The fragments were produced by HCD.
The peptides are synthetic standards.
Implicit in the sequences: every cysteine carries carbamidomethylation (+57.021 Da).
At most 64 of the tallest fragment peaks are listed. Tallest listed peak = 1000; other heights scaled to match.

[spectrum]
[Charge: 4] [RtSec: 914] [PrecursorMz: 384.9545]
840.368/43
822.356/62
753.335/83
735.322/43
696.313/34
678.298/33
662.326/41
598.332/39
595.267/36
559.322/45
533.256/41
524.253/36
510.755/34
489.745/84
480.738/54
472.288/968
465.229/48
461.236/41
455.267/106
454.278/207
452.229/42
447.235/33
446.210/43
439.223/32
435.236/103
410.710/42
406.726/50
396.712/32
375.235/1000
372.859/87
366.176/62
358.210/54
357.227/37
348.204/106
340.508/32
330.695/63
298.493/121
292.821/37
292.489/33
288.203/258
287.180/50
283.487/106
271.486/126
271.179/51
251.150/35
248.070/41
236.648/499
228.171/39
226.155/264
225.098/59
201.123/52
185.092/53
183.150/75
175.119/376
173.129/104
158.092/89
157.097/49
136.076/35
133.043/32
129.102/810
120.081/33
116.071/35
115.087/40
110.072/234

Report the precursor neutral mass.
In daltons, 1535.789, from (m/z − 1.00728) × 4.

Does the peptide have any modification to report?
No, none.

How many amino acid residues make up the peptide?
The peptide has 14 residues.

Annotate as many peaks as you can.
175.119	y1 +R
288.203	y2 +L
375.235	y3 +S
472.288	y4 +P
236.648	y4 2+
559.322	y5 +S
226.155	b2 +PK
287.180	b5 2+ +PLH
330.695	b6 2+ +S
410.710	b7 2+ +C
461.236	b8 2+ +T
489.745	b9 2+ +G
533.256	b10 2+ +S
158.092	y1-NH3
271.179	y2-NH3
357.227	y3-H2O
358.210	y3-NH3
454.278	y4-H2O
598.332	y6-H2O
452.229	b8-H2O 2+
480.738	b9-H2O 2+
524.253	b10-H2O 2+
157.097	internal-SP-CO
173.129	internal-SL-CO
185.092	internal-SP
201.123	internal-SL
225.098	internal-HS
248.070	internal-SC
251.150	internal-LH
348.204	internal-PLH
435.236	internal-PLHS
595.267	internal-PLHSC
696.313	internal-PLHSCT
110.072	immonium H
133.043	immonium C(cam)

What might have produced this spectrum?
- PKPLHSCTGSPSLR | 99%